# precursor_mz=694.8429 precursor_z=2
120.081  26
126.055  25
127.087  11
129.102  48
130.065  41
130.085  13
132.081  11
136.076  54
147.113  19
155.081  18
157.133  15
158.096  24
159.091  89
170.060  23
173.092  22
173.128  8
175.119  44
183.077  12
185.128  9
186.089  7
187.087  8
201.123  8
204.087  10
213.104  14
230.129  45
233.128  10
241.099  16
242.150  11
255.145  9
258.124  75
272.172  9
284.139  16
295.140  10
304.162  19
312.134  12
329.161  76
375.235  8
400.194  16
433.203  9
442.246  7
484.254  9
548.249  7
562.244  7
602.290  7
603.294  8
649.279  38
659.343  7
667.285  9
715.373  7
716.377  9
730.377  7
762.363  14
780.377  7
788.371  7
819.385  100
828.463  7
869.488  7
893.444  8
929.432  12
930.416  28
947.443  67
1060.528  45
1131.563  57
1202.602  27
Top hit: WAALQGISEEER (firm)
Modifications: none; Monoisotopic mass: 1387.6732 Da; Precursor error: -1.4 ppm; Matched intensity: 58%; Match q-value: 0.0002; Measured neutral mass: 1387.671 Da
Peak identities: 157.13 = internal-AL-CO, 159.09 = immonium W, 173.13 = internal-IS-CO, 175.12 = y1, 185.13 = internal-AL, 186.09 = internal-QG, 201.12 = internal-IS, 230.13 = a2, 242.15 = internal-LQ, 258.12 = b2, 304.16 = y2, 329.16 = b3, 433.20 = y3, 442.25 = b4, 562.24 = y4, 649.28 = y5, 762.36 = y6, 819.39 = y7, 929.43 = y8-H2O, 930.42 = y8-NH3, 947.44 = y8, 1060.53 = y9, 1131.56 = y10, 1202.60 = y11

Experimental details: The proteins were cleaved with trypsin. Acquisition details: instrument Q Exactive HF, fragmentation HCD.